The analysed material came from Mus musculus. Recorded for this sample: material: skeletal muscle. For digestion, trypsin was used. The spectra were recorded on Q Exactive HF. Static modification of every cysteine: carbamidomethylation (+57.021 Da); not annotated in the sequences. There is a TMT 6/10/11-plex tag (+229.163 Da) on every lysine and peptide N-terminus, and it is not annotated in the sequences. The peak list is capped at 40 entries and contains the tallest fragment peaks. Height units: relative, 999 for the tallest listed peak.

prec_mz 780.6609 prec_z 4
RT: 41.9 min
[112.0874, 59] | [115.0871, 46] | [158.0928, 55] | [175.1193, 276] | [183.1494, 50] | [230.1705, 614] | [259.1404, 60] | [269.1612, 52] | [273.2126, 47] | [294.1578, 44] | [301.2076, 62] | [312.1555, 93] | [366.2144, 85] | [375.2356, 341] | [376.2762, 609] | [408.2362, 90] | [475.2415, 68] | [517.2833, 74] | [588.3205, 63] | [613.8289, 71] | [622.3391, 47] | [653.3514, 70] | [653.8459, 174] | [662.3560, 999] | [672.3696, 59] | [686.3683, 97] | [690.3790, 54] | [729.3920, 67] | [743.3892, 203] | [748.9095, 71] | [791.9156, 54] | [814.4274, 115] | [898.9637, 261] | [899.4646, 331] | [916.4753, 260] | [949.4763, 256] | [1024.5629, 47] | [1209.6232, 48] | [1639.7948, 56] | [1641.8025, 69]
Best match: ASEASRPIMAQNPVDPPGRPEVTDVTR
Probability correct: 0.99
Mods: only the fixed ones; Formula: C129[13C]4H220N39[15N]O44S; Bonds covered: 13 of 26; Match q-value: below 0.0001; Taxon: Mus musculus; Neutral mass: 3118.614 Da
Assigned peaks:
112.0874 immonium R-NH3
158.0928 y1-NH3
175.1193 y1
230.1705 tag ion
259.1404 y2-NH3
273.2126 a1
301.2076 b1
312.1555 internal-PVD
375.2356 y3
408.2362 internal-PPGR
517.2833 b3
588.3205 b4
613.8289 y11^2+
622.3391 b10^2+
653.3514 y12-H2O^2+
653.8459 y12-NH3^2+
662.3560 y12^2+
672.3696 y6-H2O
686.3683 b11^2+
690.3790 y6
743.3892 b12^2+
791.9156 b13^2+
814.4274 b6-NH3
898.9637 b15^2+
899.4646 b15^2+ M+1
916.4753 y8
1024.5629 b8-NH3
1209.6232 y11-NH3